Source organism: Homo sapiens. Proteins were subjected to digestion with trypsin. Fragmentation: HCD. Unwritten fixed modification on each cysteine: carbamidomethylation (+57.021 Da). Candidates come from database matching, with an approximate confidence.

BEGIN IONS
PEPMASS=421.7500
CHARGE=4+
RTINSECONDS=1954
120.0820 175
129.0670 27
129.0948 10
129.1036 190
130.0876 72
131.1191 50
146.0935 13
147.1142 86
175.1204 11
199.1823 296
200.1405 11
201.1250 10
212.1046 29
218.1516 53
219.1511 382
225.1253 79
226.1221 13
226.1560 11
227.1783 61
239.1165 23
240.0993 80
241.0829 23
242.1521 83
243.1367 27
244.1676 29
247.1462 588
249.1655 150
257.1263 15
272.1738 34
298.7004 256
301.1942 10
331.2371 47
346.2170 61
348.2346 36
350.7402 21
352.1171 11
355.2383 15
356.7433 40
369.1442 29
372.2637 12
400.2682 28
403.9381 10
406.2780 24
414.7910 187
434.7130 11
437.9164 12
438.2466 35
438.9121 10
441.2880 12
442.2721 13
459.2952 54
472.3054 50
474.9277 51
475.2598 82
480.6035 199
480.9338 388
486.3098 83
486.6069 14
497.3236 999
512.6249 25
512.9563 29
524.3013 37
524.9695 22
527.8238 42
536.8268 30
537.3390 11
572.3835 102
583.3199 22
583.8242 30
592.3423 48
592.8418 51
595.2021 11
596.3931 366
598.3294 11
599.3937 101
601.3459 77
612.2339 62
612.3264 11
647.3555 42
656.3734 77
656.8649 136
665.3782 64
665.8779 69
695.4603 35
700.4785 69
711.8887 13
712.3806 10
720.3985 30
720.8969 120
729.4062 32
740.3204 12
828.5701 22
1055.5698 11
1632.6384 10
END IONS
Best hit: LLQQEEDKKIQLAK
Est. probability: 0.99
Other candidates: none
Elemental formula: C74H130N20O24 | Matched intensity: 31% | Bonds covered: 13 of 13 | From protein: Cytoplasmic dynein 2 heavy chain 1 (DYNC2H1, Q8NCM8) | Residues: 3422-3435 | Residues whose order the peaks leave open: none
Fragment ions:
  129.1036 y1-H2O
  130.0876 y1-NH3
  147.1142 y1
  199.1823 a2
  200.1405 y2-H2O
  201.1250 y2-NH3
  218.1516 y2
  227.1783 b2
  331.2371 y3
  350.7402 y6++
  355.2383 b3
  406.2780 y7-NH3++
  414.7910 y7++
  441.2880 y4-H2O
  442.2721 y4-NH3
  459.2952 y4
  472.3054 y8++
  486.6069 y12+++
  524.3013 y13+++
  527.8238 y9-H2O++
  536.8268 y9++
  572.3835 y5
  592.3423 y10-H2O++
  592.8418 y10-NH3++
  601.3459 y10++
  656.3734 y11-H2O++
  656.8649 y11-NH3++
  665.3782 y11++
  665.8779 y11++ iso1
  700.4785 y6
  720.3985 y12-H2O++
  720.8969 y12-NH3++
  729.4062 y12++
  828.5701 y7